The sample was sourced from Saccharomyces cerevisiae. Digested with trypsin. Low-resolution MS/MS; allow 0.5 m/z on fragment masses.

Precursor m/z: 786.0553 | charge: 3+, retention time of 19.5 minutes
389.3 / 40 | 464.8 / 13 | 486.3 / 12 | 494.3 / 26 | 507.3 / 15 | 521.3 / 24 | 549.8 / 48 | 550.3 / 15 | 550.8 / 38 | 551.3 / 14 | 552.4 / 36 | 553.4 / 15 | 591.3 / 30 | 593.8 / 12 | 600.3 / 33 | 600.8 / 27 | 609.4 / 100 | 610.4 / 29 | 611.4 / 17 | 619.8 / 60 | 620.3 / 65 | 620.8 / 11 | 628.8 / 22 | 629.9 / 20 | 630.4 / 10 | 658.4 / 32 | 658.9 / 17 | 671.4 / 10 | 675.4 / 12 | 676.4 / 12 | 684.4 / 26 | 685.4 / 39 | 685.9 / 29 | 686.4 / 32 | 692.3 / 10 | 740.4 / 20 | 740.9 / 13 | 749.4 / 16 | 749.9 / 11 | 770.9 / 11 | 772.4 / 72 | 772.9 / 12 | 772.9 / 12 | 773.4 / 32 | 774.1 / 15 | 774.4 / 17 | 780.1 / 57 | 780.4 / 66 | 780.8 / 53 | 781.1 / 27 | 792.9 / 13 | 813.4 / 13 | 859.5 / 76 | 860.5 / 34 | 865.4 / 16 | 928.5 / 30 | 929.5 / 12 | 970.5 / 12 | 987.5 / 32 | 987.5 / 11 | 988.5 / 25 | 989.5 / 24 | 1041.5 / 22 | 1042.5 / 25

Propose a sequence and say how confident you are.
HTFQGIEDLGTGIQSYGYITR (prob. 99%)

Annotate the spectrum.
609.4 is y5 | 859.5 is y7 | 772.4 is y6 | 780.4 is precursor-H2O^3+ | 549.8 is b10^2+ | 389.3 is y3 | 685.4 is b13^2+ | 552.4 is y4 | 860.5 is y7 M+1 | 600.3 is b11^2+ | 658.4 is y12^2+ | 987.5 is y8 | 928.5 is b8 | 591.3 is b11-H2O^2+ or y5-H2O | 610.4 is y5 M+1 | 494.3 is y8^2+ | 684.4 is b6 | 521.3 is b9^2+ | 628.8 is b12^2+ | 1041.5 is b9 | 749.4 is b14^2+ | 865.4 is b16-H2O^2+ | 553.4 is y4 M+1 | 813.4 is b7 | 792.9 is b15^2+ | 464.8 is b8^2+ | 486.3 is a4 | 970.5 is y8-NH3 | 772.9 is y14^2+ | 929.5 is b8 M+1

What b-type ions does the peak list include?
b6, b7, b8, b9, b10, b11, b12, b13, b14 and b15.

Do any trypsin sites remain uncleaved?
The peptide contains none.